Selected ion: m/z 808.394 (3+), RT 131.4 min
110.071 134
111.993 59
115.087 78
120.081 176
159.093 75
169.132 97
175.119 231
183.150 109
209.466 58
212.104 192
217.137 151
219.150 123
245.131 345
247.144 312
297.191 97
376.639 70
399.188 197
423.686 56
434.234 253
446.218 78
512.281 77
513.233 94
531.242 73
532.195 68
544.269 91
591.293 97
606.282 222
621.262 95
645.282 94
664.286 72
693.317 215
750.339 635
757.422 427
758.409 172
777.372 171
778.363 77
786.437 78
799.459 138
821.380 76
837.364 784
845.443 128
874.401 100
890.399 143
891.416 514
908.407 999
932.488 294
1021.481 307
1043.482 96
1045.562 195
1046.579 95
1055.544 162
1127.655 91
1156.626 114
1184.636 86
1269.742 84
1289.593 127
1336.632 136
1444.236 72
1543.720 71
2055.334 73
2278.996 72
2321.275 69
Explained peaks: Imm-F (120.081) | Imm-W (159.093) | y1 (175.119) | internal NP (212.104) | a2 (219.150) | b2 (247.144) | internal PVSD (399.188) | y4 (434.234) | y5-H2O (531.242) | internal C[+57.0215]AWN (532.195) | b5 (591.293) | y6 (606.282) | y7 (693.317) | y8 (750.339) | b6 (777.372) | y9 (837.364) | b7-NH3 (874.401) | y10-H2O (890.399) | b7 (891.416) | y10 (908.407) | y11 (1021.481) | b11 (1289.593) | y14 (1336.632)
ID: VFIC[+57.0215]AWNPVSDLLASGSGDSTAR
Estimated confidence: 99%
Modified residues: carbamidomethylation on C4
Backbone bonds with an ion: 14 of 22
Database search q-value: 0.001
Specificity: one end was not made by the enzyme
Stretches of unproven order: V1-F2, I3-A5, P8-V9, S10-D11, G18-D19, S20-A22

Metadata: organism=Mus musculus. Sample conditions: strain: Flp-In T-REx 293; material: cells; genotype: TBLR1 knockout; treatment: bait: wild-type TBLR1-mCherry. Proteolytic enzyme: trypsin. Peptide fragmentation: HCD.